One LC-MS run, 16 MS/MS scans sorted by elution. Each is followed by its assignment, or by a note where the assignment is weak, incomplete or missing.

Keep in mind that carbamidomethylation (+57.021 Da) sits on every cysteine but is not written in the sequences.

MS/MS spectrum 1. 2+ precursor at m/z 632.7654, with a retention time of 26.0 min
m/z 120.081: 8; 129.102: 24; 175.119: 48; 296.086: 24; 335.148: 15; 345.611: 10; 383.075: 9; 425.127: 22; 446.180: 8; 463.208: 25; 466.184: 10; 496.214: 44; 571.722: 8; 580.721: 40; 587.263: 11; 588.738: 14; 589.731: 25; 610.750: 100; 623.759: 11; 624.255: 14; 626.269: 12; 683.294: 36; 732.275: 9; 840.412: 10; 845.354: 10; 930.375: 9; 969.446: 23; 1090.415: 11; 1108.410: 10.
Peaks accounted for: y1 at 175.119; y3 at 463.208; b3 at 296.086; y7 at 969.446; b4 at 425.127; y2 at 335.148; p-NH3++ at 624.255; y4 at 626.269; p-H2O++ at 623.759; b9 at 1090.415; y6 at 840.412; b8 at 930.375; y3-NH3 at 446.180
Proposed sequence: TGDEITYQCR plus a sodium ion in place of a proton (+21.982 Da), site not determined (fairly confident, 90%)
Species: Homo sapiens

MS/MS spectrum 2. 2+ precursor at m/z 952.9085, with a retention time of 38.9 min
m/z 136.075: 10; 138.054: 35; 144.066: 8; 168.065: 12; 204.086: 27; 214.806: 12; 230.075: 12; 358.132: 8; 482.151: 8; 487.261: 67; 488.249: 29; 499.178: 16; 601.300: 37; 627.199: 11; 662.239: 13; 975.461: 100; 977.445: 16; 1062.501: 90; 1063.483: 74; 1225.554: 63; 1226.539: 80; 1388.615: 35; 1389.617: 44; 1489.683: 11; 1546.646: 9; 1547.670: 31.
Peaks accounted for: y8 at 975.461; y9 at 1062.501; y4 at 487.261; y10 at 1225.554; y11 13C at 1389.617; y5 at 601.300; y11 at 1388.615; b5-H2O at 499.178; b6-H2O at 662.239; b2 at 230.075; y12 at 1489.683; imm(Y) at 136.075
Proposed sequence: N[+0.9840]NEGTYYSPNYNPQSR (doubtful, 25%); alternatively NN[+0.9840]EGTYYSPNYNPQSR (doubtful, 15%)
Same sequence; the site is what is uncertain.

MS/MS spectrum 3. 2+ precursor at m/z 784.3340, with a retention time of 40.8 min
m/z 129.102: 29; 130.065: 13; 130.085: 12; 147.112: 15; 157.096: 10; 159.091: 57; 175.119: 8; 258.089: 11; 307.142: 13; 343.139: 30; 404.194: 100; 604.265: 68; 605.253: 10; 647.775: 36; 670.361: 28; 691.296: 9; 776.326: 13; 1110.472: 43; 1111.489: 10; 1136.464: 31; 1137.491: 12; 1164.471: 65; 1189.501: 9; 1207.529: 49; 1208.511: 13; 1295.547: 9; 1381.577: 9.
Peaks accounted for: y3 at 404.194; y10++ at 604.265; b10 at 1164.471; imm(W) at 159.091; y10 at 1207.529; y9 at 1110.472; y11++ at 647.775; b3-H2O at 343.139; y1-H2O at 129.102; y1 at 147.112; y2 at 307.142; y1-NH3 at 130.085; int(PC) at 258.089; y10-H2O at 1189.501; y12++ at 691.296; y12 at 1381.577
Proposed sequence: WSSPPQCEGLPCK and a sodium ion in place of a proton (+21.982 Da), position not fixed by the fragments (fairly confident, 90%)
Species: Homo sapiens

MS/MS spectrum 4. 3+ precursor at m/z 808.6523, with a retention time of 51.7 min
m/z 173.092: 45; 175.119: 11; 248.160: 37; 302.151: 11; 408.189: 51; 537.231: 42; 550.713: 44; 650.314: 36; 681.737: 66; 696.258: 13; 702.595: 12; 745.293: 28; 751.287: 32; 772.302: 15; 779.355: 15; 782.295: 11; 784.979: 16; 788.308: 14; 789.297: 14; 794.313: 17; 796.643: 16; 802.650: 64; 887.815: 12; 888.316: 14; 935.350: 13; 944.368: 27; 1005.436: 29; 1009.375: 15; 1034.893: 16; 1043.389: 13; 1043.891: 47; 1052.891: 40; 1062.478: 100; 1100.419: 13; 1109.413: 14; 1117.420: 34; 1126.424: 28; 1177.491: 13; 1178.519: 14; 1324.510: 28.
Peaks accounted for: p-H2O+++ at 802.650; y3 at 408.189; y18-H2O++ at 1043.891; b2 at 173.092; y9++ at 550.713; y4 at 537.231; y18++ at 1052.891; y2 at 248.160; y5 at 650.314; y19-H2O++ at 1117.420; y19+++ at 751.287; y19++ at 1126.424; b12 at 1324.510; y6 at 779.355; b9 at 1009.375; b16++ 13C at 888.316; b7 at 789.297; y9 at 1100.419; b17-H2O++ at 935.350; y8 at 1043.389; b16++ at 887.815; b3-H2O at 302.151
Proposed sequence: ATFGCHDGYSLDGPEEIECTK with a calcium ion in place of two protons (+37.947 Da) (unlocalised) (fairly confident, 90%)
Species: Homo sapiens

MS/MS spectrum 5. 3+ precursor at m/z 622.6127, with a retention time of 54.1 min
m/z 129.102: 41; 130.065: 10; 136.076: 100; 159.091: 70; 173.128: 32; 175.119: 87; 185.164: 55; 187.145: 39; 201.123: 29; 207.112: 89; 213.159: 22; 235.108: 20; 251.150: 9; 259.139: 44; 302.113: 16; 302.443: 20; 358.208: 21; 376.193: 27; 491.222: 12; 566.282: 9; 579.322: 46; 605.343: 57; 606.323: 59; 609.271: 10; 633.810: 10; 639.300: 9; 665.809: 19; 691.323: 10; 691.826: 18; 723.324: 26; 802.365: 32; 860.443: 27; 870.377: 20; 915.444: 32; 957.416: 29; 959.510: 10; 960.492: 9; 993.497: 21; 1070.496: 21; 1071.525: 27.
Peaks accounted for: imm(Y) at 136.076; a2 at 207.112; y1 at 175.119; imm(W) at 159.091; int(IS-CO) at 173.128; y8 at 957.416; int(IS) at 201.123; y3 at 376.193; y12++ at 723.324; y9 at 1070.496; b2 at 235.108; y7 at 870.377; y11++ at 665.809; int(WD) at 302.113; y4 at 491.222; y11-CH4SO++ at 633.810; y10++ at 609.271; y12-CH4SO++ at 691.323
Proposed sequence: AYWDIM[+15.9949]ISNHQN[+0.9840]SNR (leaning, 80%); alternatively AYWDIM[+15.9949]ISNHQNSN[+0.9840]R (doubtful, 5%); alternatively AYWDIM[+15.9949]ISNHQ[+0.9840]NSNR (doubtful, 5%)
Same sequence; the site is what is uncertain.
Species: Homo sapiens

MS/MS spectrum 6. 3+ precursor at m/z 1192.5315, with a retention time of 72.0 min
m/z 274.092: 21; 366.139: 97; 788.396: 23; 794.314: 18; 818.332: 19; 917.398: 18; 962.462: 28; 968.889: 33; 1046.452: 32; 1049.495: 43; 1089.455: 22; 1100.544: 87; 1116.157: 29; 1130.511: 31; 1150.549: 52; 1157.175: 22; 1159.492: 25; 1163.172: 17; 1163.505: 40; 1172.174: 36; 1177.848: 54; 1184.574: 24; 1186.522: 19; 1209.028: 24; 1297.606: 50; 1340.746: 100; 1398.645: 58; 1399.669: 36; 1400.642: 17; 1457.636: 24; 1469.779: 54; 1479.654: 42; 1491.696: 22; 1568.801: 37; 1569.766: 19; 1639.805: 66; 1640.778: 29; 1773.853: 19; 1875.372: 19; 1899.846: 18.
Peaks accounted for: y16 at 1639.805; y13 at 1398.645; y11 at 1150.549; y12 at 1297.606; y10 at 1049.495; y29++ at 1479.654; b19++ at 968.889; y9 at 962.462; b12 at 1159.492; y23++ at 1209.028; y7 at 788.396; b22++ at 1089.455; p-H2O+++ at 1186.522
Proposed sequence: ADIGCTPGSGKDYAGVFSDAGLTFTSSSGQQTAQR plus a potassium ion in place of a proton (+37.956 Da), site not determined (tentative, 40%)

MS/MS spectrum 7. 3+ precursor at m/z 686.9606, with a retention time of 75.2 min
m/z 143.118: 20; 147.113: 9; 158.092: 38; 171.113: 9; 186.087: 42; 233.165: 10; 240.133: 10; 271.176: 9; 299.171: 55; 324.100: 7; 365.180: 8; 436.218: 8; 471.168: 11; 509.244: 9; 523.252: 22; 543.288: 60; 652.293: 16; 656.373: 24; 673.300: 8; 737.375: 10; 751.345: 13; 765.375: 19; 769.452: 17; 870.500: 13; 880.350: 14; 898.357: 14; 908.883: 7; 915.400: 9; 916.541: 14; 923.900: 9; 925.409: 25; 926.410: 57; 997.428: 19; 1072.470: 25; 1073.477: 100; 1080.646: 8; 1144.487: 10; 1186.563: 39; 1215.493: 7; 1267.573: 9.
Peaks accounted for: y1-NH3 at 158.092; y6 at 751.345; b3 at 471.168; y4 at 509.244; y10 at 1215.493; b2 at 324.100
Proposed sequence: CYFPYLEN[+0.9840]GYNQNYGR (tentative, 50%)

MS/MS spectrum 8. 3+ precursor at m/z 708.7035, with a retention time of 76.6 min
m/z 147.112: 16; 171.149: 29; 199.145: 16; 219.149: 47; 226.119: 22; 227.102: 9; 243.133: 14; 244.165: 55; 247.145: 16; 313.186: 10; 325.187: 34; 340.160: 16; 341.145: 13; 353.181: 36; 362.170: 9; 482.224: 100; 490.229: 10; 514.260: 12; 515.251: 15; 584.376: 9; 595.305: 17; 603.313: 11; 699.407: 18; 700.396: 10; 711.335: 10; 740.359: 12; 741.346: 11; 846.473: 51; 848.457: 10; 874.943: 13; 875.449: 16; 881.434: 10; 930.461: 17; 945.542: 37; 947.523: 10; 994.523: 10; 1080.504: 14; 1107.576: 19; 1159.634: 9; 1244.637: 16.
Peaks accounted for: y2 at 244.165; y7 at 846.473; y8 at 945.542; a2 at 171.149; y6 at 699.407; y1 at 147.112; b2 at 199.145; b10 at 1080.504; int(PQN[+0.9840]) at 341.145; b5 at 514.260; b7 at 740.359; b3 at 313.186; int(FDVQ) at 490.229; y5 at 584.376; y10 at 1159.634; int(VFD) at 362.170
Proposed sequence: VVNNSPQ[+0.9840]PQN[+0.9840]VVFDVQIPK (tentative, 50%); alternatively VVNN[+0.9840]SPQPQN[+0.9840]VVFDVQIPK (doubtful, 30%)
Same sequence; the site is what is uncertain.

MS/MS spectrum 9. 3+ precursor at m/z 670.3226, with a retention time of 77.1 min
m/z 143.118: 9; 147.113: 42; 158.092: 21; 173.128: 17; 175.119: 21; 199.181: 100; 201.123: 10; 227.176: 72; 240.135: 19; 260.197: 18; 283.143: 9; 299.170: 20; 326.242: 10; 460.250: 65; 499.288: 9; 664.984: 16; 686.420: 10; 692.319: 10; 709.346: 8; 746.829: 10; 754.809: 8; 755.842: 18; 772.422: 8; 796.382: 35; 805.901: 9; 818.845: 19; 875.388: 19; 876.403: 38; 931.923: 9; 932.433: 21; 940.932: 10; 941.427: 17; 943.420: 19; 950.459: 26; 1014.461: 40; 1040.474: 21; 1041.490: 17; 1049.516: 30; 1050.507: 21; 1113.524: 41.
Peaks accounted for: y1 at 147.113; b15++ at 875.388; b2-H2O at 240.135; b14++ at 818.845; y12++ at 755.842; y2 at 260.197; y16++ 13C at 941.427; y16++ at 940.932; y12-H2O++ at 746.829; b5 at 499.288; b16++ at 931.923
Proposed sequence: KEAGIPEFYDYDVALIK plus a calcium ion in place of two protons (+37.947 Da), site not determined (tentative, 40%)

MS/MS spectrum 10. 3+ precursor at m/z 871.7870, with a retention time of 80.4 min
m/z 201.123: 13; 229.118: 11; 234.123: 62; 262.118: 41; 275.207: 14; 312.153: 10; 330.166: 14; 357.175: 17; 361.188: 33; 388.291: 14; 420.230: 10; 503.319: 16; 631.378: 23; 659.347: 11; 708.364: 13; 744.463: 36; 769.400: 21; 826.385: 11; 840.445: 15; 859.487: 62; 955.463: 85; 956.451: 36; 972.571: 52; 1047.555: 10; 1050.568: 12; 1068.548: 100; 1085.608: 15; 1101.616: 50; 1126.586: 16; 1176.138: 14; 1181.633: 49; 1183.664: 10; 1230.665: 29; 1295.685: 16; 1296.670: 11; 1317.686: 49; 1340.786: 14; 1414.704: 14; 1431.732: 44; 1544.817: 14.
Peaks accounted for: b10 at 1068.548; b9 at 955.463; y7 at 859.487; a2 at 234.123; y8 at 972.571; y9 at 1101.616; y11 at 1317.686; b11 at 1181.633; y12 at 1431.732; b2 at 262.118; y6 at 744.463; b3 at 361.188; y10 at 1230.665; y5 at 631.378; b7 at 769.400; int(DIQ) at 357.175; b12 at 1295.685; y20++ at 1126.586; y4 at 503.319; b8 at 840.445; y3 at 388.291; y13 at 1544.817; y12-NH3 at 1414.704; y21++ at 1176.138; y2 at 275.207; int(N[+0.9840]I-CO) at 201.123; int(N[+0.9840]I) at 229.118; y11++ at 659.347; y18++ at 1047.555
Proposed sequence: NFVASHIAN[+0.9840]ILNSEELDIQDLKK isolated at M+1 (fairly confident, 90%)
Species: Homo sapiens

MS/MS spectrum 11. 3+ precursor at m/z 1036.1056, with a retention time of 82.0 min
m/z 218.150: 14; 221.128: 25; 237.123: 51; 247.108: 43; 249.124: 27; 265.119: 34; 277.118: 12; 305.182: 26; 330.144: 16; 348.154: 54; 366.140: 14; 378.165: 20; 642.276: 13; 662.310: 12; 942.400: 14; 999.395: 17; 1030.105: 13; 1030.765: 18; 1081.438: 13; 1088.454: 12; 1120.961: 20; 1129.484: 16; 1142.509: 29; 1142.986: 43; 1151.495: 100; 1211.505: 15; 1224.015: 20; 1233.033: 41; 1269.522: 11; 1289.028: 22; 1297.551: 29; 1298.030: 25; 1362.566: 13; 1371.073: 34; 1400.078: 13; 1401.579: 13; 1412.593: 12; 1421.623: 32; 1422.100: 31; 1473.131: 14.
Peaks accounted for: nothing assigned
Proposed sequence: unknown

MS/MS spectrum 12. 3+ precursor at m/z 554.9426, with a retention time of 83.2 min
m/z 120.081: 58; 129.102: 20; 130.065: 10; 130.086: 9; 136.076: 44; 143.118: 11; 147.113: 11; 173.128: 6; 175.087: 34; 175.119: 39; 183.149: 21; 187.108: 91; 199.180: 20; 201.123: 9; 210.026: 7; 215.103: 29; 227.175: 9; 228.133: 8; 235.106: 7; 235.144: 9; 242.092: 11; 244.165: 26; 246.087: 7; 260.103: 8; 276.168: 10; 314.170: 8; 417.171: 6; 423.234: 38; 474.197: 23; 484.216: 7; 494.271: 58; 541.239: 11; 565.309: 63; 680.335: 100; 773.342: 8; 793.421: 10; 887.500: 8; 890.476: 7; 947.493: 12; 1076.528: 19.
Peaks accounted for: y6 at 680.335; a2 at 187.108; y5 at 565.309; imm(F) at 120.081; y4 at 494.271; y1 at 175.119; y3 at 423.234; b2 at 215.103; b4 at 474.197; y10 at 1076.528; y9 at 947.493; y7 at 793.421; y2 at 276.168; b7 at 773.342; int(W[+15.9949]G) at 260.103; y8 at 890.476; b3 at 417.171
Proposed sequence: DVW[+15.9949]GIEGPIDAAFTR (fairly confident, 90%)
Error: +0.6 ppm
Species: Homo sapiens

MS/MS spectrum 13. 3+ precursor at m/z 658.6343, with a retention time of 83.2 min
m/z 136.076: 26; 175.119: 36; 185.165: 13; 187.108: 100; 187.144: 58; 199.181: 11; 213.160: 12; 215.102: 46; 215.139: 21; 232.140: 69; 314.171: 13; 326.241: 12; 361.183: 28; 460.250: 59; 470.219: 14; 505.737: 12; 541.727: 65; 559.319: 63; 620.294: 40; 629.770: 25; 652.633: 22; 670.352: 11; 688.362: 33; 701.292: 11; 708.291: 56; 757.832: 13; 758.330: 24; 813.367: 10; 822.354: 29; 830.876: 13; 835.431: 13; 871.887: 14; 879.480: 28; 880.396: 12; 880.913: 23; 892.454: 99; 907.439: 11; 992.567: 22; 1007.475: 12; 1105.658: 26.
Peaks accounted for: a2 at 187.108; y8 at 892.454; y2 at 232.140; y5 at 559.319; y4 at 460.250; int(IT-CO) at 187.144; b2 at 215.102; y16+++ at 620.294; y1 at 175.119; y6 at 688.362; y14-NH3++ at 822.354; y3 at 361.183; y13-NH3++ at 758.330; p-H2O+++ at 652.633; int(IT) at 215.139; y15-NH3++ at 871.887; y14++ at 830.876; b3 at 314.171; y13-H2O++ at 757.832; y7 at 835.431; y15++ at 880.396; y6-H2O at 670.352; y12-H2O++ at 701.292
Proposed sequence: DVVQITCLDGFEVVEGR, carrying a calcium ion in place of two protons (+37.947 Da) at an undetermined site (fairly confident, 90%)
Species: Homo sapiens

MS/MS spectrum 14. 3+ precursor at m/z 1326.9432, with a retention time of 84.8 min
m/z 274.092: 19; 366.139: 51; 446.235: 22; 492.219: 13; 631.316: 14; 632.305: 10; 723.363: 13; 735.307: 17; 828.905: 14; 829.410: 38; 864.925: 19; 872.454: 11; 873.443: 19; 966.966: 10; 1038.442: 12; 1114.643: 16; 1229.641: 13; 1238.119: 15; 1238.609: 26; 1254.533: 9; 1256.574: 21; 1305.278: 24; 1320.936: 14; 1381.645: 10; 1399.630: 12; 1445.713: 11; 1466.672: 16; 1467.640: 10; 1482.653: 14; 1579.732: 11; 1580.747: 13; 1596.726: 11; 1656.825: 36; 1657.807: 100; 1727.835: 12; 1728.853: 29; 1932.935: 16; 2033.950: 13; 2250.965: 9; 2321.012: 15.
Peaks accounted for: y15 at 1657.807; y15++ at 829.410; y16 at 1728.853; p-CH4SO+++ at 1305.278; y4 at 446.235; y23++ at 1256.574; y16++ at 864.925; y8 at 873.443; b6 at 735.307; y10 at 1114.643; y18 at 1932.935; b13 at 1466.672; b21 at 2321.012; y6 at 631.316; p-NH3+++ at 1320.936; y11 at 1229.641; b4 at 492.219; y13++ at 723.363; b14 13C at 1580.747; y19 at 2033.950; b9 at 1038.442; y13 at 1445.713; b14 at 1579.732; y18++ at 966.966
Proposed sequence: YRGDQDATMSILDISM[+15.9949]MTGFAPDTDDLKQ[+0.9840]LANGVDR isolated at M+1 (fairly confident, 85%)
Species: Homo sapiens

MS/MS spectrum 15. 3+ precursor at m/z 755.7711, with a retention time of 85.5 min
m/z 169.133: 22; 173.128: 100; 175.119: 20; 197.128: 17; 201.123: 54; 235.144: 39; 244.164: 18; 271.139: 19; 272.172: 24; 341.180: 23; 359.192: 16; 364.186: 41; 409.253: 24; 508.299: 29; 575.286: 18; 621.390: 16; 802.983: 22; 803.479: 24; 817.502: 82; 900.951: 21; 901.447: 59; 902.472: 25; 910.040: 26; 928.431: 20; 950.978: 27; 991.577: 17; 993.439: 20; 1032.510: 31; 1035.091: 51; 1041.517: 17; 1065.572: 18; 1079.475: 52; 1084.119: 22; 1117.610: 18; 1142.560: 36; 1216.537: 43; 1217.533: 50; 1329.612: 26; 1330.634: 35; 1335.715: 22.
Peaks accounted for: y7 at 817.502; y18++ at 1035.091; y4 at 508.299; y16++ at 910.040; y2 at 272.172; y7++ at 409.253; y14++ 13C at 803.479; a2 at 169.133; y14++ at 802.983; b12 at 1335.715; y1 at 175.119; b2 at 197.128; y17++ at 991.577; y5 at 621.390
Proposed sequence: VPSYTLILPSLELPVLHVPR and a sodium ion in place of a proton (+21.982 Da), position not fixed by the fragments (fairly confident, 90%)
Species: Homo sapiens

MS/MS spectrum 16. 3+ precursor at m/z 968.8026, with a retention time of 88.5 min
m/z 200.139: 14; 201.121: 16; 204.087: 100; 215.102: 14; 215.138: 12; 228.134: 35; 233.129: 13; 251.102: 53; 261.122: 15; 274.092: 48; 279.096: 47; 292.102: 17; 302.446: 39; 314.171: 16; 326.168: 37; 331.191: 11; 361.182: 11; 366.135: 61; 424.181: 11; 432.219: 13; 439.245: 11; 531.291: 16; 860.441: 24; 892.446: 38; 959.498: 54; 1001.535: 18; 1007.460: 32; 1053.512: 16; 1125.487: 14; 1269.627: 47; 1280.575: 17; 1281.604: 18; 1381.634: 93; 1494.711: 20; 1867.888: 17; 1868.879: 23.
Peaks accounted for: b3 at 366.135; y9 at 959.498; a2 at 251.102; b2 at 279.096; y22++ at 1269.627; y8 at 860.441; y5 at 531.291; y4 at 432.219; int(PYY) at 424.181
Proposed sequence: N[+0.9840]YSPYYNTIDDLKDQIVDLTVGNNK isolated at M+1 (fairly confident, 90%)
Species: Homo sapiens

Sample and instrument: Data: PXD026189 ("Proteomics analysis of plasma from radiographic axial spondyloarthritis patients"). Sample from Homo sapiens. Experimental condition: material: depleted plasma; treatment: adalimumab; clinical group: axial spondyloarthritis, non-responder. Digested with trypsin. Source instrument: Q Exactive HF.